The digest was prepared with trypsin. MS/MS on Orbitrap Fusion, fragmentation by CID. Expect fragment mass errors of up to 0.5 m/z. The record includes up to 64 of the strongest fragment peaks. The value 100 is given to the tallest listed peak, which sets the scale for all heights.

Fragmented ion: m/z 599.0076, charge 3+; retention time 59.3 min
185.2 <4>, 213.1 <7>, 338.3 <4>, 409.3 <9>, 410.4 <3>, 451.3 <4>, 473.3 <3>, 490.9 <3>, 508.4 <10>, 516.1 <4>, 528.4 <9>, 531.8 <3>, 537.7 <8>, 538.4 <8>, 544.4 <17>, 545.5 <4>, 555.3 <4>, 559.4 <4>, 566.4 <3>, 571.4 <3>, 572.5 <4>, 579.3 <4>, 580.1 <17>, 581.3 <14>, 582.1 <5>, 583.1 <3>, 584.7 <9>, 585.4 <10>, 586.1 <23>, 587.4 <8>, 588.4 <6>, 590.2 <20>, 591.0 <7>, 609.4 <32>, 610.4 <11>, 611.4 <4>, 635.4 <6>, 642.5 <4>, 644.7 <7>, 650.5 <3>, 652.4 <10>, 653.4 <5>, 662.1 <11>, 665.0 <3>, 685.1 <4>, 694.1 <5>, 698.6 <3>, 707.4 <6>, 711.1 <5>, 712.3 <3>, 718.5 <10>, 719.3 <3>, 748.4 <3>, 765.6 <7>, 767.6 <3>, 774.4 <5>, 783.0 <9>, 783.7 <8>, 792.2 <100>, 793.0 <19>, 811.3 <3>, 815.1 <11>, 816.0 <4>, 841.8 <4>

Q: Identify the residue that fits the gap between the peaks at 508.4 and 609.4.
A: The difference is 101.0, which corresponds to threonine (T), residue mass 101.0.

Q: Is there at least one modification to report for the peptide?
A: No reportable modification.

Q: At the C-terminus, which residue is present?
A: Arginine, written R.

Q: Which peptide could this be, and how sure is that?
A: LVFLTRGENGVTVFSR (near certain)

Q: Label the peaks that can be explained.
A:
ion	m/z
y3	409.3
y4	508.4
y5	609.4
y7	765.6
y12(2+)	662.1
y13(2+)	718.5
y14(2+)	792.2
y14(3+)	528.4
b2	213.1
b4	473.3
b10(2+)	544.4
b13(2+)	694.1
b14(2+)	767.6
y14-18(2+)	783.0
a2	185.2
y3 isotope	410.4
y5 isotope	610.4

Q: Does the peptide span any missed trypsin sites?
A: 1; cleavage was missed after R6.

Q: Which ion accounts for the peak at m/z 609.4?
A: That's y5 at m/z 609.4, in other words the last 5 residues (TVFSR), charge 1+.